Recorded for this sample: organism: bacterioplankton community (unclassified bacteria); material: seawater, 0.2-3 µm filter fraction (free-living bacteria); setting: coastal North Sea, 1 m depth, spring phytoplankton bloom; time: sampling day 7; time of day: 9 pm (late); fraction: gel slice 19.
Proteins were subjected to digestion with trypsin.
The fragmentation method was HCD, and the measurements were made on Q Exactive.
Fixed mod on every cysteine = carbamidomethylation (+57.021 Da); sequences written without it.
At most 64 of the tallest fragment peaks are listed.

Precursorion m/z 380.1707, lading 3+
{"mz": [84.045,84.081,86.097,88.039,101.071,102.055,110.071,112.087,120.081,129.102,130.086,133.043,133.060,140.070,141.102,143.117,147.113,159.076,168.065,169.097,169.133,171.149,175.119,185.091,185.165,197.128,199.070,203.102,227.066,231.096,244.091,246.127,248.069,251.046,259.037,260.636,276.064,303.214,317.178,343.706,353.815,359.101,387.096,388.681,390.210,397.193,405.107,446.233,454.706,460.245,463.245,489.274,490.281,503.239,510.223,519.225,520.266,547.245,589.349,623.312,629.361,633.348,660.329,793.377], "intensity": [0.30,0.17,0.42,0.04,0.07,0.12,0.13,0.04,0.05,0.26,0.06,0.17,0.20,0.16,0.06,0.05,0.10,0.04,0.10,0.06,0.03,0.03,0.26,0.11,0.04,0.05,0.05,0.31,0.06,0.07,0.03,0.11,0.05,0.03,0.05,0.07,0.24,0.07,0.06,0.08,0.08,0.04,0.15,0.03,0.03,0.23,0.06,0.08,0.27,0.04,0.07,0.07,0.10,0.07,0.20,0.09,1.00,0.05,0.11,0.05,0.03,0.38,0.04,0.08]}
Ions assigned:
y4: 520.266
imm. L/I: 86.097
y5: 633.348
a2: 203.102
imm. E-H2O: 84.045
y7++: 454.706
y1: 175.119
internal-DC: 276.064
y6++: 397.193
y8-H2O++: 510.223
imm. C(cam): 133.043
imm. K-NH3: 84.081
internal-EDC-H2O: 387.096
imm. E: 102.055
y8++: 519.225
y6: 793.377
y3: 463.245
y4++: 260.636
y2: 303.214
b2: 231.096
y4-NH3: 503.239
y5++: 317.178
internal-EDC: 405.107
internal-DC-CO: 248.069
imm. D: 88.039
imm. R-NH3: 112.087
y6-NH3++: 388.681
Sequence: TEDCIGCKR
Assignment confidence: 99%
Close rivals: none close
Molecular formula: C43H75N15O17S2; Error: -0.4 ppm; Intensity explained: 65%; Bonds covered: 8 of 8; Observed mass: 1137.490 Da